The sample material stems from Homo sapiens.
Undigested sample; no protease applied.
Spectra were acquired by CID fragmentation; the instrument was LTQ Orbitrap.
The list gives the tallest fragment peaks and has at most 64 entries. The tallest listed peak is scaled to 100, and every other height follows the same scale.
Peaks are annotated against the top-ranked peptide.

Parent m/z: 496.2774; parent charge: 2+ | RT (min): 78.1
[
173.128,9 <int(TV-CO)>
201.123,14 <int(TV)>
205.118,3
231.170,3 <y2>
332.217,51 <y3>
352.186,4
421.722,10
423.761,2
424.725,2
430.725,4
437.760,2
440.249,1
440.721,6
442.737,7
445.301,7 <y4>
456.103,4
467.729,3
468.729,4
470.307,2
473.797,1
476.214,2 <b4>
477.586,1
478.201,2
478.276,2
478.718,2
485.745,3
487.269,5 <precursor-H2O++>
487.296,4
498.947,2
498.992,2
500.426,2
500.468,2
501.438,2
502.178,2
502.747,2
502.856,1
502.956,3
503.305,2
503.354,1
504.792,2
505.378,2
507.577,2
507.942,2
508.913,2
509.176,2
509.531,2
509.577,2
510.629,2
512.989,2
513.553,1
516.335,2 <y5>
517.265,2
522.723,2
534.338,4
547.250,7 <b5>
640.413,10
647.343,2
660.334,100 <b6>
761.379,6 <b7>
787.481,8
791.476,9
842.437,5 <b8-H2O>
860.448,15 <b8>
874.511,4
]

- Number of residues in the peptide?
  9 residues.

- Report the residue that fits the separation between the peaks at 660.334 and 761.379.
  The difference is 101.045, which corresponds to threonine (T), residue mass 101.048.

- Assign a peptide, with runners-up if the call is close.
  * FAQEALTVL, near certain, 99%